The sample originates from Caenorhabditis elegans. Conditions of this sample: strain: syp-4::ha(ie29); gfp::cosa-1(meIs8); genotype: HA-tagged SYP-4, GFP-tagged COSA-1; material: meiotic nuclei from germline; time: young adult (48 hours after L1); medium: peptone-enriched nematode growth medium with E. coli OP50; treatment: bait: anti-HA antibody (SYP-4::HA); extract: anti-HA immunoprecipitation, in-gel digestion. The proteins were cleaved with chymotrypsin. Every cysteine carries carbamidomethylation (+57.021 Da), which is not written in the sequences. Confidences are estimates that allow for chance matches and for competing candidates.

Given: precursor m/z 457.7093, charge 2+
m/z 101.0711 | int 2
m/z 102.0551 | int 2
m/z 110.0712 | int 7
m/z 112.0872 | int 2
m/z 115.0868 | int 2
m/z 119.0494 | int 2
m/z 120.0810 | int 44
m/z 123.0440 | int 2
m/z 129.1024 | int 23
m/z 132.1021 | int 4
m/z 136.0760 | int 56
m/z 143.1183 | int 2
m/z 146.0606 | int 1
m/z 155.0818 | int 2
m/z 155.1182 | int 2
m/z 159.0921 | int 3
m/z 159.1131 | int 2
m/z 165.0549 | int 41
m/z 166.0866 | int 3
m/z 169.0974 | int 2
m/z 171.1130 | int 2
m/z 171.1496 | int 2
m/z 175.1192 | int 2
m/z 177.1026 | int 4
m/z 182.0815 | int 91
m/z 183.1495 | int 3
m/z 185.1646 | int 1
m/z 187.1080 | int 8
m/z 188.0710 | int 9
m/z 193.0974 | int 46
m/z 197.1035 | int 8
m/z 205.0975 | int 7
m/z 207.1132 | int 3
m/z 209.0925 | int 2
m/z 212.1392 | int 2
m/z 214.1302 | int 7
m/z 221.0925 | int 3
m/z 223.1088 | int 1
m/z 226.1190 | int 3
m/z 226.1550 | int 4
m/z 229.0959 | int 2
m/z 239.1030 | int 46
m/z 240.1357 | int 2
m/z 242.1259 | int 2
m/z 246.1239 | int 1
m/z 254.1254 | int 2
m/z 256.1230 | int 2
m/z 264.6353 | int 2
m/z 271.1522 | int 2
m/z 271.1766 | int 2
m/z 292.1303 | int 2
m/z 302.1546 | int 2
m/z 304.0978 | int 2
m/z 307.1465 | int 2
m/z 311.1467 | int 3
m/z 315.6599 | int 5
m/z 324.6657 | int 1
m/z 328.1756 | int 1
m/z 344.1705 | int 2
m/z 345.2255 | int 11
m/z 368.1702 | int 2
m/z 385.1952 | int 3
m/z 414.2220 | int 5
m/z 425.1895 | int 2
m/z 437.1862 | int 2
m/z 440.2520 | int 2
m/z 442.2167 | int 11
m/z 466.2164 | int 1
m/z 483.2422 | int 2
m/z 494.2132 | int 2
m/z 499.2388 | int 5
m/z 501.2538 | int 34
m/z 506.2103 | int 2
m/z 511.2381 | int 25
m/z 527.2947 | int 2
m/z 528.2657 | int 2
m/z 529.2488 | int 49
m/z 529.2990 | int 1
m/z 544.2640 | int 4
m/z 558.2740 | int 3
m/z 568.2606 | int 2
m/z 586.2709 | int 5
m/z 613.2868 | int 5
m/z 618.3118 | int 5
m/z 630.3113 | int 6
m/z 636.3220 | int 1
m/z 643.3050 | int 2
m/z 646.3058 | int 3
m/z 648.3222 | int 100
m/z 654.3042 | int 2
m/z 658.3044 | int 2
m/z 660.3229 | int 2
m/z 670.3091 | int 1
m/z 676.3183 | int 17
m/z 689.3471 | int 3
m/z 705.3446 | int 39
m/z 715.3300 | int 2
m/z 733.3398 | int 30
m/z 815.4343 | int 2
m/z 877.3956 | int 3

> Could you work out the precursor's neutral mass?
913.404 Da, from (m/z − 1.00728) × 2.

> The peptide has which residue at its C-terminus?
Y, that is, tyrosine.

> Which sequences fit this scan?
GRGGGGSFGY, probability 0.99

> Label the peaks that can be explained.
| m/z | ion |
|---|---|
| 112.09 | immonium R-NH3 |
| 120.08 | immonium F |
| 136.08 | immonium Y |
| 177.10 | internal FG-CO |
| 182.08 | y_1 |
| 197.10 | b_2-NH3 |
| 205.10 | internal FG |
| 214.13 | b_2 |
| 221.09 | y_2-H2O |
| 229.10 | internal GGGG |
| 239.10 | y_2 |
| 254.13 | b_3-NH3 |
| 256.12 | b_7-H2O++ |
| 271.15 | b_3 |
| 292.13 | internal GSF |
| 311.15 | b_4-NH3 |
| 328.18 | b_4 |
| 368.17 | b_5-NH3 |
| 385.20 | b_5 |
| 414.22 | a_6 |
| 425.19 | b_6-NH3 |
| 442.22 | b_6 |
| 501.25 | a_7 |
| 511.24 | b_7-H2O |
| 529.25 | b_7 |
| 648.32 | a_8 |
| 658.30 | b_8-H2O |
| 676.32 | b_8 |
| 705.34 | a_9 |
| 715.33 | b_9-H2O |
| 733.34 | b_9 |

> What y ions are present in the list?
y1 and y2.

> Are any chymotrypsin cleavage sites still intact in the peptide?
1 in total, after F8.

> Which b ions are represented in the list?
b2, b3, b4, b5, b6, b7, b8 and b9.

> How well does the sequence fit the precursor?
The m/z calculates to 457.7094, so the error is -0.2 ppm.